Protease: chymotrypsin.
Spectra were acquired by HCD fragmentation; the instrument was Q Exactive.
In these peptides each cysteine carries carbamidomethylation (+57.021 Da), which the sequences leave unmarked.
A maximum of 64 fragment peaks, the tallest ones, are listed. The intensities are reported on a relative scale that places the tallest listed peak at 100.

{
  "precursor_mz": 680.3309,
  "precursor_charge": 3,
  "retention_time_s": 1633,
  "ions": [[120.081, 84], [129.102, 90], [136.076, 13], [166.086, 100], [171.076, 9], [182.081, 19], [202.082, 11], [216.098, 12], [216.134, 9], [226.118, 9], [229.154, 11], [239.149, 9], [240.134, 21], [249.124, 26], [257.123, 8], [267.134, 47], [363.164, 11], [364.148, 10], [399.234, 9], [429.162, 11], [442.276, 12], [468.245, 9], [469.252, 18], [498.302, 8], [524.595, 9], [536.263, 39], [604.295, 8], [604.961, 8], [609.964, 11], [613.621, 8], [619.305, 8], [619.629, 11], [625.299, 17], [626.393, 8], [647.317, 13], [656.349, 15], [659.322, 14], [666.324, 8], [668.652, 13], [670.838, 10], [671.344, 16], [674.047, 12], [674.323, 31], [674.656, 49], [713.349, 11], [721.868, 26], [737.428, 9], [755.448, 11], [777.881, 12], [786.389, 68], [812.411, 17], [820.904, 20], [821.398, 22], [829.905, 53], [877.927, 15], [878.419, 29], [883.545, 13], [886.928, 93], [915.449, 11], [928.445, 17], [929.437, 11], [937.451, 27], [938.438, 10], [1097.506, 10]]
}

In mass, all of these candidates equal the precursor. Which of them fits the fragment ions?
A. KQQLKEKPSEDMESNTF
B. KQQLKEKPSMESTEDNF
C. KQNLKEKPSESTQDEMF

Option A, KQQLKEKPSEDMESNTF. b and y ions matched: 13 for A, 7 for B and 2 for C.

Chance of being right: 99%
Ion assignments:
166.086	y1
267.134	y2
498.302	b4
626.393	b5
755.448	b6
883.545	b7
442.276	b7^2
656.349	b11^2
721.868	b12^2
786.389	b13^2
829.905	b14^2
886.928	b15^2
937.451	b16^2
249.124	y2-H2O
363.164	y3-H2O
364.148	y3-NH3
239.149	b2-H2O
240.134	b2-NH3
120.081	b2-H2O^2
737.428	b6-H2O
713.349	b12-NH3^2
777.881	b13-NH3^2
820.904	b14-H2O^2
821.398	b14-NH3^2
877.927	b15-H2O^2
878.419	b15-NH3^2
928.445	b16-H2O^2
674.323	precursor-H2O^3
674.656	precursor-NH3^3
202.082	internal SN
216.098	internal NT
257.123	internal QQ
429.162	internal PSED